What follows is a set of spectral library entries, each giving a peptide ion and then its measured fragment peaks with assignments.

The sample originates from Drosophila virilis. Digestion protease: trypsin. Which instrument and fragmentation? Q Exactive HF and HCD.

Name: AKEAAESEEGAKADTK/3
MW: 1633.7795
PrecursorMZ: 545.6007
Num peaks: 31
123.720 4
129.103 100 y1-H2O+
130.087 4 y1-NH3+
139.902 3
147.113 7 y1+
173.130 4
175.119 6
199.181 6
200.140 18 b2+
201.087 7 internal-EA
218.898 4
222.818 4
230.148 5 y2-H2O+
248.160 43 y2+
255.751 4
278.368 5
303.409 9
303.450 15
329.183 6 b3+
334.969 4
344.164 4 b7++
600.296 4 b6+
618.291 5 y12++
653.810 5 y13++
690.377 15 y7+
694.356 4
718.331 8 y14++
895.329 5
1035.501 5 y10+
1036.476 5
1559.566 4
ID confidence: 0.99

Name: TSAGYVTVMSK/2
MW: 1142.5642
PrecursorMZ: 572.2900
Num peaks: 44
85.011 65
86.097 32
92.017 90
103.022 26
103.315 16
113.781 15
123.719 20
129.036 17
129.103 18 y1-H2O+
132.978 37
134.993 20
136.076 30 immonium Y
144.048 31
150.989 21
160.043 31
161.092 77 a2+
163.025 20
171.077 55 b2-H2O+
176.020 36
178.015 22
178.054 81
181.035 22
189.087 100 b2+
210.025 76
212.020 17
223.156 36
242.113 21 b3-H2O+
262.057 25
273.017 28
285.611 17
298.623 17
303.443 90
365.188 21 y3+
375.164 19
483.267 22
508.208 23
565.305 20 y5+
576.757 21
615.163 20
664.371 31 y6+
768.383 85
884.452 35 y8+
955.494 26 y9+
1062.244 18
ID confidence: 0.99

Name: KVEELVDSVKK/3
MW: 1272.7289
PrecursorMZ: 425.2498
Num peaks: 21
103.022 17
120.081 30
129.103 100 y1-H2O+
142.034 16
147.115 12 y1+
164.724 15
218.725 24
229.017 22
273.813 13
275.206 17 y2+
282.020 14
303.430 77
315.976 16
407.969 12
436.265 17
486.259 16 b4+
489.504 14
552.338 14
564.889 13
576.335 69 y5+
599.340 22 b5+
ID confidence: 0.99